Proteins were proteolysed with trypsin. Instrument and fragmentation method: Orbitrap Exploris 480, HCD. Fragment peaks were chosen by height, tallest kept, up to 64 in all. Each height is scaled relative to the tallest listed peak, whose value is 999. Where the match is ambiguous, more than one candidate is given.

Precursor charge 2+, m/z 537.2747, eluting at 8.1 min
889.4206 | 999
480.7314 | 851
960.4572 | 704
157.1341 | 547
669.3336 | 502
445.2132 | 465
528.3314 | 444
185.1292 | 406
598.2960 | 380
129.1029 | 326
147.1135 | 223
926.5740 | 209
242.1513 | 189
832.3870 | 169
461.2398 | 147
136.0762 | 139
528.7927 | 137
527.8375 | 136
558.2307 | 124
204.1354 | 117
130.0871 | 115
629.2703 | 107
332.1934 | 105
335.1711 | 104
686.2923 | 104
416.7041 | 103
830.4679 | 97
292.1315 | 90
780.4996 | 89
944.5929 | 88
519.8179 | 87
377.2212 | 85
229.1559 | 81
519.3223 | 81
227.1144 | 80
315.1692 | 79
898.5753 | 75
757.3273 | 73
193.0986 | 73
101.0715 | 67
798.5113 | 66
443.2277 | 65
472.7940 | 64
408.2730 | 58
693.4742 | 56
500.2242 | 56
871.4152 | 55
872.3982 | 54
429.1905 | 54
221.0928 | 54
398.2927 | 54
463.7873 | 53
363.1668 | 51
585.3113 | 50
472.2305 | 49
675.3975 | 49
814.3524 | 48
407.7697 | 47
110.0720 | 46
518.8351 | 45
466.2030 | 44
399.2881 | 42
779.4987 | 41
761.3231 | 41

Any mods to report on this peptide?
No, there is none to report.

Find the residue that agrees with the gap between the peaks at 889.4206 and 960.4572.
Gap of 71.0366 observed, consistent with residue mass 71.0371 for alanine (A).

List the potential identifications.
IAGYAHEQGK (99%)

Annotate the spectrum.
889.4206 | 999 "y8"
480.7314 | 851 "y9++"
960.4572 | 704 "y9"
157.1341 | 547 "a2"
669.3336 | 502 "y6"
445.2132 | 465 "y8++"
528.3314 | 444 "?"
185.1292 | 406 "b2"
598.2960 | 380 "y5"
129.1029 | 326 "y1-H2O"
147.1135 | 223 "y1"
926.5740 | 209 "?"
242.1513 | 189 "b3"
832.3870 | 169 "?"
461.2398 | 147 "y4"
136.0762 | 139 "immonium Y"
528.7927 | 137 "?"
527.8375 | 136 "?"
558.2307 | 124 "?"
204.1354 | 117 "y2"
130.0871 | 115 "y1-NH3"
629.2703 | 107 "?"
332.1934 | 105 "y3"
335.1711 | 104 "y6++"
686.2923 | 104 "?"
416.7041 | 103 "y7++"
830.4679 | 97 "?"
292.1315 | 90 "internal AGY"
780.4996 | 89 "?"
944.5929 | 88 "?"
519.8179 | 87 "?"
377.2212 | 85 "?"
229.1559 | 81 "?"
519.3223 | 81 "?"
227.1144 | 80 "?"
315.1692 | 79 "y3-NH3"
898.5753 | 75 "?"
757.3273 | 73 "?"
193.0986 | 73 "internal GY-CO"
101.0715 | 67 "immonium Q"
798.5113 | 66 "?"
443.2277 | 65 "y4-H2O"
472.7940 | 64 "?"
408.2730 | 58 "?"
693.4742 | 56 "?"
500.2242 | 56 "?"
871.4152 | 55 "y8-H2O"
872.3982 | 54 "y8-NH3"
429.1905 | 54 "internal GYAH"
221.0928 | 54 "internal GY"
398.2927 | 54 "?"
463.7873 | 53 "?"
363.1668 | 51 "internal AGYA"
585.3113 | 50 "?"
472.2305 | 49 "?"
675.3975 | 49 "?"
814.3524 | 48 "?"
407.7697 | 47 "?"
110.0720 | 46 "immonium H"
518.8351 | 45 "?"
466.2030 | 44 "internal AHEQ"
399.2881 | 42 "?"
779.4987 | 41 "?"
761.3231 | 41 "?"

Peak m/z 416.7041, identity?
The peak at m/z 416.7041 is y7++: the last 7 residues (YAHEQGK), charge 2+.